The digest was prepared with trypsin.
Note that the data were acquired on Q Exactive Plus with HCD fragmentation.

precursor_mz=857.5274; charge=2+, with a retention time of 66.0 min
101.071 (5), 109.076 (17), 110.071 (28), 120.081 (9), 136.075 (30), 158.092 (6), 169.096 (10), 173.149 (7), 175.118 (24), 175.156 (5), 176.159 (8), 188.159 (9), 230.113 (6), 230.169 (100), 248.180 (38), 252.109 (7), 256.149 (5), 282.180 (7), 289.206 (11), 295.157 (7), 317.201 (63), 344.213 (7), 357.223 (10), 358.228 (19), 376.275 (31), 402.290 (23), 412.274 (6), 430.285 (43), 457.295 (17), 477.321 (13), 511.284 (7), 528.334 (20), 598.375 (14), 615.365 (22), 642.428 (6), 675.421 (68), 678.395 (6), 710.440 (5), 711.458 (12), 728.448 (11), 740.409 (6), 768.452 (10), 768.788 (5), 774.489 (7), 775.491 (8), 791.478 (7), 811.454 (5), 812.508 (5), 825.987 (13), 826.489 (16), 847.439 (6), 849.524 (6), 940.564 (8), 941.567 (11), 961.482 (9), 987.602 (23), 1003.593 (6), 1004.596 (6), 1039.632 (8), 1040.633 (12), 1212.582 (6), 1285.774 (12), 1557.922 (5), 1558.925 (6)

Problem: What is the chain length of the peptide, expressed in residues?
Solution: The peptide has 12 residues.

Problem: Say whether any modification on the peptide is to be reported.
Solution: Yes, list a TMT 6/10/11-plex tag on the N-terminus and a TMT 6/10/11-plex tag on K12.

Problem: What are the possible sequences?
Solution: [TMT6plex]-SLPALTQVPTTK[TMT6plex]
Reliability: very high
Next best: none in contention

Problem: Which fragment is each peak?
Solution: 376.275: y1; 477.321: y2; 675.421: y4; 774.489: y5; 1003.593: y7; 317.201: b1; 430.285: b2; 598.375: b4; 711.458: b5; 812.508: b6; 940.564: b7; 1039.632: b8; 412.274: b2-H2O; 289.206: a1; 402.290: a2; 282.180: LPA internal; 511.284: PALTQ internal; 101.071: immonium Q; 230.169: cleaved tag; 1004.596: y7 iso1

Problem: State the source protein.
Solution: La-related protein 4B (Larp4b, Q6A0A2), residues 41 to 52.

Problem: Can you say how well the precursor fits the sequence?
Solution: Calculated m/z 857.5294 implies an error of -2.3 ppm.

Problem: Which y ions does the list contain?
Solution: y1, y2, y4, y5 and y7.